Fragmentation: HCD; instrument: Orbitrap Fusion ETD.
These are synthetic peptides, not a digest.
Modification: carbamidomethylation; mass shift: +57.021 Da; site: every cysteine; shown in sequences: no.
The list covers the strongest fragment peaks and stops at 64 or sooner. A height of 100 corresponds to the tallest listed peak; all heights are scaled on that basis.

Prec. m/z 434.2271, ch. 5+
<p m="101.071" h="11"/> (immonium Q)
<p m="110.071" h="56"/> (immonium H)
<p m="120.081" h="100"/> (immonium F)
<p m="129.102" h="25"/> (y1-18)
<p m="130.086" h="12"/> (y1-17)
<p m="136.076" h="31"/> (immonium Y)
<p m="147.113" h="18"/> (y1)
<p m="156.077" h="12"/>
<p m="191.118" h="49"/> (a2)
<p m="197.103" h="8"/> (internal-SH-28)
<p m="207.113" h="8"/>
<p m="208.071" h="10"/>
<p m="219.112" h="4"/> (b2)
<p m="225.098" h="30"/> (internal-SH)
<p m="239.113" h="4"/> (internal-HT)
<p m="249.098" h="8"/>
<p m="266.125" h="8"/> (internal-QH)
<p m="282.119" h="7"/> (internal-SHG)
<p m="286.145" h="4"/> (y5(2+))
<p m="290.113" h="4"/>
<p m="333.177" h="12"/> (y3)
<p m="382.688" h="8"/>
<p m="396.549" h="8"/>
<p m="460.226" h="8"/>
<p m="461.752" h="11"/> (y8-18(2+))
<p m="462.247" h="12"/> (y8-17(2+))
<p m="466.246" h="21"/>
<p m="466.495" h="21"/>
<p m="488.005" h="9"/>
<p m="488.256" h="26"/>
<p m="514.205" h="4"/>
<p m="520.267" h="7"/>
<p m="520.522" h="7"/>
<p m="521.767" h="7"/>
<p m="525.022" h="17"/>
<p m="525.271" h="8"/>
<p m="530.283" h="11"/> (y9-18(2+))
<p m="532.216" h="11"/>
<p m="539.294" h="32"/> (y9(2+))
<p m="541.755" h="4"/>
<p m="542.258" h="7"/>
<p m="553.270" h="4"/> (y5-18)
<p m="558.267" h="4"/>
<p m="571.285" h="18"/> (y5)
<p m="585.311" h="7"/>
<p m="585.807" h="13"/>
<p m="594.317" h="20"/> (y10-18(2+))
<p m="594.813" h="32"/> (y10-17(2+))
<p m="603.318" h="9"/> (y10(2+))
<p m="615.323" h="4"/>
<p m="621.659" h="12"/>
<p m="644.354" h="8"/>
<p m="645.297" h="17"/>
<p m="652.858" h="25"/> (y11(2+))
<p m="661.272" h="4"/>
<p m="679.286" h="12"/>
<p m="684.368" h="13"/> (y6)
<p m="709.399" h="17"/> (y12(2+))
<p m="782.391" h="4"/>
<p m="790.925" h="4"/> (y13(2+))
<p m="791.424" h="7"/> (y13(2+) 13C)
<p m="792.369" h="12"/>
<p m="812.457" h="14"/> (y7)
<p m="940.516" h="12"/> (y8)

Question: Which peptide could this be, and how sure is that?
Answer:
- AFSHGSYLVQHQKIHTGEK (confidence 0.99)

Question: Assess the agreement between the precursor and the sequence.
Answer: The mass error is +1.0 ppm, as the calculated m/z is 434.2267.